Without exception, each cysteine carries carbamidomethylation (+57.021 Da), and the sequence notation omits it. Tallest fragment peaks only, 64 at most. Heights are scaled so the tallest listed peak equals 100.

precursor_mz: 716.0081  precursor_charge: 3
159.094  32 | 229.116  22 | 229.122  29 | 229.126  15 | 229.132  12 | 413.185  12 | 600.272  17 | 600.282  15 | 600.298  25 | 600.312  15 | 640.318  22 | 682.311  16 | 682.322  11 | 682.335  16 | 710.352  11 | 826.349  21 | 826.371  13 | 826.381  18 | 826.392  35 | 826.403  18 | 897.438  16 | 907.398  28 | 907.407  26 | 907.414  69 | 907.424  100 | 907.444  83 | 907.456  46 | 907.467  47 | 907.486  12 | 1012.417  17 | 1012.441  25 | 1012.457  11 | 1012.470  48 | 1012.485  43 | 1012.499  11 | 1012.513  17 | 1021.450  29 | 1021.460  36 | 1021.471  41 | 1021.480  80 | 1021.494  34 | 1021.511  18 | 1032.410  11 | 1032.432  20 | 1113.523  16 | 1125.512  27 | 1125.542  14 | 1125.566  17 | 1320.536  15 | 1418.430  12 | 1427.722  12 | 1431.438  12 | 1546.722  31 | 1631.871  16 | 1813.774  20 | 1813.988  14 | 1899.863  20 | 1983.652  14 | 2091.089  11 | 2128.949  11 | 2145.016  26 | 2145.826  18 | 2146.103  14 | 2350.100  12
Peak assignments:
682.322  y5
907.424  y7
1021.471  y8
1546.722  y12
229.116  b2
600.282  b5
826.381  b7
1012.457  b8
1125.542  b9
1899.863  y15-18
159.094  imm. W
Candidate sequences:
1. VEIEEPEWINPQADYWK, probability 90%
Modifications: none; Chemical formula: C100H140N22O31; Calculated mass: 2145.0055 Da; Explained intensity: 20%; Backbone bonds with an ion: 7 of 16; Precursor neutral mass: 2145.002 Da; Order taken from the database: V1-E2, I3-E5, P6-E7, P11-Q12, A13-K17

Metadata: Sampled organism(s): Gossypium hirsutum. Alkaline protein extraction and acid precipitation, then 0.34 M phosphoric acid in 95% ethanol gossypol removal. Filter-based trypsin digestion. Nano-LC C18, 75 min gradient, TripleTOF 6600 data-dependent acquisition, top 30 precursors. Experimental condition: material: cottonseed meal protein isolate; treatment: gossypol removal (phosphoric acid in ethanol). Digestion: trypsin. Spectrometer: TripleTOF 6600.